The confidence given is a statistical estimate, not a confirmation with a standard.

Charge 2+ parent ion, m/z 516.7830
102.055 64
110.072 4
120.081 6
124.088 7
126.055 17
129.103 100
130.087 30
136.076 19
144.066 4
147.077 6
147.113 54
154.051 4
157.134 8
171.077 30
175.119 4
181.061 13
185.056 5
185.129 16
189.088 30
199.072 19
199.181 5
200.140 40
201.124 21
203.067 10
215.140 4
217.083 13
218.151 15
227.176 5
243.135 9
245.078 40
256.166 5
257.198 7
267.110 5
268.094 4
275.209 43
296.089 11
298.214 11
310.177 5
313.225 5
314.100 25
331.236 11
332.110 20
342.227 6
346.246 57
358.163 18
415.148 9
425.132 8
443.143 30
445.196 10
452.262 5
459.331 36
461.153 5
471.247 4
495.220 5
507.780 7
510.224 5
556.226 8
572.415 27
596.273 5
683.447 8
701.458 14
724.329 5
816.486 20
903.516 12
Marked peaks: a1 at 102.055, y1-H2O at 129.103, y1-NH3 at 130.087, y1 at 147.113, internal IA-CO at 157.134, internal SD-H2O at 185.056, internal IA at 185.129, a2 at 189.088, b2-H2O at 199.072, internal LI-CO at 199.181, internal AK at 200.140, internal SD at 203.067, internal EL-CO at 215.140, b2 at 217.083, internal LI at 227.176, internal EL at 243.135, internal DE at 245.078, y2-H2O at 257.198, y2 at 275.209, internal LIA at 298.214, internal IAK at 313.225, b3-H2O at 314.100, b3 at 332.110, y6-H2O²⁺ at 342.227, y3 at 346.246, internal DEL at 358.163, b4-H2O at 443.143, internal SDEL at 445.196, y8²⁺ at 452.262, y4 at 459.331, b4 at 461.153, internal DELI at 471.247, prec-H2O²⁺ at 507.780, b5-H2O at 556.226, y5 at 572.415, y6-H2O at 683.447, y6 at 701.458, y7 at 816.486, y8 at 903.516
Call: ESDELIAKK
Certainty: near certain, 99%
Runners-up: none found
Mods: none
Chemical formula: C44H77N11O17
Monoisotopic mass: 1031.5499 Da
Error: +1.5 ppm
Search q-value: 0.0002

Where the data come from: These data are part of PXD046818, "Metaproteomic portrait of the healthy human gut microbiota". The sample: organism: human gut metagenome; material: feces; clinical group: healthy. The protease used was trypsin. Recorded with HCD fragmentation (instrument: orbitrap).